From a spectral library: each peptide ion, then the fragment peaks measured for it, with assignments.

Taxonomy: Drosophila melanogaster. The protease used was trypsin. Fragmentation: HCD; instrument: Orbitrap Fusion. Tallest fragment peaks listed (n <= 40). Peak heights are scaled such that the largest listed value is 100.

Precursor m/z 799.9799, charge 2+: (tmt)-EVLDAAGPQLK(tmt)
686.393|100.0 <b4>
230.170|71.1 <whole tag>
359.213|66.2 <b1>
771.494|52.3 <y5>
376.276|48.3 <y1>
458.282|47.7 <b2>
757.430|43.5 <b5>
913.568|40.2 <y7>
714.472|35.6 <y4>
828.468|35.6 <b6>
885.489|31.0 <b7>
842.531|25.3 <y6>
489.360|24.3 <y2>
331.218|23.4 <a1>
571.366|23.4 <b3>
1028.595|18.4 <y8>
430.287|18.3 <a2>
1441.827|16.7
1443.834|15.1
1141.679|13.5 <y9>
1110.600|11.6 <b9>
1440.827|8.3
1240.749|7.5 <y10>
226.119|6.1 <internal PQ>
248.181|5.9
543.371|5.6 <a3>
790.975|5.3 <precursor-H2O++>
188.160|5.1
1223.682|4.7 <b10>
1082.606|4.6 <a9>
176.160|4.5
283.140|4.4 <internal GPQ>
342.166|4.4
1369.791|4.2
617.419|3.7 <y3>
729.437|3.6 <a5>
614.408|3.4
685.393|3.3
186.153|3.2
600.392|3.1 <y3-NH3>
Certainty: 99%

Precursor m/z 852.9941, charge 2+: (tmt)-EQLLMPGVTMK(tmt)
861.505|100.0 <y6>
713.438|93.9 <b4>
230.170|89.4 <whole tag>
600.354|73.1 <b3>
487.270|63.7 <b2>
844.478|50.0 <b5>
376.275|49.2 <y1>
359.212|36.9 <b1>
608.362|26.7 <y3>
992.545|25.5 <y7>
572.359|25.4 <a3>
248.180|19.8
507.314|16.3 <y2>
829.496|15.2
331.217|14.8 <a1>
685.443|14.3 <a4>
459.275|11.8 <a2>
1550.859|10.1
764.452|9.9 <y5>
1106.632|9.1 <y8 13C>
1105.627|8.7 <y8>
816.483|8.3 <a5>
706.388|8.1
1549.857|7.9
120.081|7.8
617.417|7.5
433.296|7.1
838.497|6.9
725.413|6.5
1058.601|6.1
789.411|5.8
188.159|5.8
175.119|5.6
707.431|5.4 <y4>
504.333|5.3
186.152|5.1
704.378|5.1
998.553|5.0 <b7>
1219.717|4.7
1548.852|4.7
Certainty: 99%

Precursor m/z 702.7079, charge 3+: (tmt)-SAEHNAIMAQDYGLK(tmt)
384.695|100.0 <b5++>
420.214|92.2 <b6++>
230.170|78.6 <whole tag>
376.276|52.8 <y1>
327.674|50.1 <b4++>
517.282|44.1 <b3>
522.816|28.5
546.381|28.4 <y3>
709.445|25.6 <y4>
248.181|23.9
654.341|18.5 <b4>
671.410|15.8
175.119|15.7
825.474|14.1
824.472|12.9 <y5>
476.756|11.7 <b7++>
489.360|11.6 <y2>
799.451|10.6
1024.570|10.6 <y7 13C>
1023.567|10.1 <y7>
317.202|9.5 <b1>
463.260|9.3
462.758|9.3
430.286|8.2
147.077|7.8
454.747|7.7
1155.610|7.7
839.421|7.6 <b6>
543.371|7.2
768.383|7.1 <b5>
136.076|7.0 <imm. Y>
463.307|7.0
370.698|6.8
188.160|6.6
388.239|6.6 <b2>
489.287|6.5 <a3>
406.217|6.4
454.245|6.2
682.020|6.0
263.139|5.9
Certainty: 99%